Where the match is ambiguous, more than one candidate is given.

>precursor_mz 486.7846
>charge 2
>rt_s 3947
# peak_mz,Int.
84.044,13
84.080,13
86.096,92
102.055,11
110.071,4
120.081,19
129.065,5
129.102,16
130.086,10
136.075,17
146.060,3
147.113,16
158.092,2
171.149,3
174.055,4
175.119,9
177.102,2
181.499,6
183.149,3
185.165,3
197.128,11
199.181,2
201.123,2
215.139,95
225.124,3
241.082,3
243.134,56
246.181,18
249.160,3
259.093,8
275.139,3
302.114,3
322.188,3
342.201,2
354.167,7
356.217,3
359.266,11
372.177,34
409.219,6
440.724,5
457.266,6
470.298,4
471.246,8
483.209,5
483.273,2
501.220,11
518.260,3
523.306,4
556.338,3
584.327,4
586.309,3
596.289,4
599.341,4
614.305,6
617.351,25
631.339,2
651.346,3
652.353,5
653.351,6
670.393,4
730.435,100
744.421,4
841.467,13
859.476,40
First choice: LELEEIVK
How sure: 0.99
PTMs: none
Elemental formula: C44H77N9O15
Theoretical neutral mass: 971.5539 Da
Error: +0.8 ppm
Cleavages seen: 6 of 7
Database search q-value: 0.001
Organism: Pisum sativum
Precursor neutral mass: 971.555 Da
Assigned peaks: 730.44 = y6 | 215.14 = a2 | 86.10 = immonium L/I | 243.13 = b2 | 859.48 = y7 | 372.18 = internal-ELE | 617.35 = y5 | 246.18 = y2 | 129.10 = y1-H2O | 147.11 = y1 | 841.47 = y7-H2O | 84.08 = immonium K-NH3 | 84.04 = immonium E-H2O | 359.27 = y3 | 501.22 = internal-ELEE | 102.06 = immonium E | 130.09 = y1-NH3 | 259.09 = internal-EE | 471.25 = internal-EEIV | 354.17 = internal-ELE-H2O | 614.31 = b5 | 599.34 = y5-H2O | 596.29 = b5-H2O | 470.30 = y4-H2O | 225.12 = b2-H2O | 241.08 = internal-EE-H2O | 586.31 = a5 | 356.22 = b3 | 342.20 = internal-EIV

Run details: Organism(s): Lathyrus oleraceus. The digesting enzyme was trypsin. Acquisition instrument: Orbitrap Eclipse.